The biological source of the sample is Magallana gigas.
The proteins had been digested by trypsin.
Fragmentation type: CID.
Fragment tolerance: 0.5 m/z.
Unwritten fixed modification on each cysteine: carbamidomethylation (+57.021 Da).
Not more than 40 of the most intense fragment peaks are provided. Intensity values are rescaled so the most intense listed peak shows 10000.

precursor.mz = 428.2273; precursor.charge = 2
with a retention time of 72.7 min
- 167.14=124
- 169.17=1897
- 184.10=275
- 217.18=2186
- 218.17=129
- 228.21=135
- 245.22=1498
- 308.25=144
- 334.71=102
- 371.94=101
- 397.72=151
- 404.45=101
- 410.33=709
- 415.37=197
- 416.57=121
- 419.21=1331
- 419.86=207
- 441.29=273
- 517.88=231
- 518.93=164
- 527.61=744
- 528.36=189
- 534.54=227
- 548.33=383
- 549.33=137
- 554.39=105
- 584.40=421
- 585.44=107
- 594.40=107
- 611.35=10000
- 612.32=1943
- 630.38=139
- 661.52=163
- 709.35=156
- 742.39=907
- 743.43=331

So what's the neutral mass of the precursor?
In daltons, 854.440, from (m/z − 1.00728) × 2.

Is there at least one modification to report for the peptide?
Negative.

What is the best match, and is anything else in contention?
{"LMGLYMK": "confident"}

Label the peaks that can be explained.
217.18 -> a(2) | 245.22 -> b(2) | 419.21 -> prec-H2O++ | 441.29 -> y(3) | 611.35 -> y(5) | 612.32 -> y(5) isotope | 742.39 -> y(6) | 743.43 -> y(6) isotope

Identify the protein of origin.
28S ribosomal protein S22, mitochondrial (A0A8W8MUT8), residues 317 to 323 (shared; other genes: 2).